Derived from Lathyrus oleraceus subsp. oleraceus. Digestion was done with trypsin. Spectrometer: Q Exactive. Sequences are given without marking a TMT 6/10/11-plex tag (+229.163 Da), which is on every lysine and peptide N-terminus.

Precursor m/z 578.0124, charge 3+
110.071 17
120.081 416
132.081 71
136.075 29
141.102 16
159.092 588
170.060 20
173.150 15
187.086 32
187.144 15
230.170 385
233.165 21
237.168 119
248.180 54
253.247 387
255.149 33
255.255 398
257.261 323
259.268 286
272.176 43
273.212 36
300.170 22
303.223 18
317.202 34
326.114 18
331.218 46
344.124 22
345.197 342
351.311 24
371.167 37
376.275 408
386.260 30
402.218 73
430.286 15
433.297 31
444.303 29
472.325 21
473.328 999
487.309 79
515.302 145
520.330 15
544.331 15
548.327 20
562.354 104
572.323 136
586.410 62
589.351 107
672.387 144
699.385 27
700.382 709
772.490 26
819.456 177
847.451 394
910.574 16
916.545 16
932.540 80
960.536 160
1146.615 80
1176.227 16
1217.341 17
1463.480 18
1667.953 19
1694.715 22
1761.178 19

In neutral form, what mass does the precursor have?
1731.015 Da, found by subtracting 1.00728 from the m/z and multiplying the difference by 3.

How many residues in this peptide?
Peptide length = 11 residues.

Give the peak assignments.
120.081 (immonium F), 159.092 (immonium W), 230.170 (intact tag), 237.168 (y2²⁺), 272.176 (int LW-CO), 300.170 (int LW), 317.202 (a1), 345.197 (b1), 376.275 (y1), 402.218 (b2), 473.328 (y2), 487.309 (a3), 515.302 (b3), 544.331 (a4), 572.323 (b4), 586.410 (y3), 672.387 (a5), 700.382 (b5), 772.490 (y4), 819.456 (a6), 847.451 (b6), 932.540 (a7), 960.536 (b7), 1146.615 (b8)

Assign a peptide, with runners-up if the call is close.
N(deam)GIGQFLWLPK - 99%

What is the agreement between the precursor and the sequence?
The calculated m/z equals 578.0115; accordingly, the error equals +1.6 ppm.

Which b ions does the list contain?
b1, b2, b3, b4, b5, b6, b7 and b8.

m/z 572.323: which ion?
At m/z 572.323: b4, corresponding to the first 4 residues (NGIG), charge 1+.

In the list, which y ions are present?
y1, y2, y3 and y4.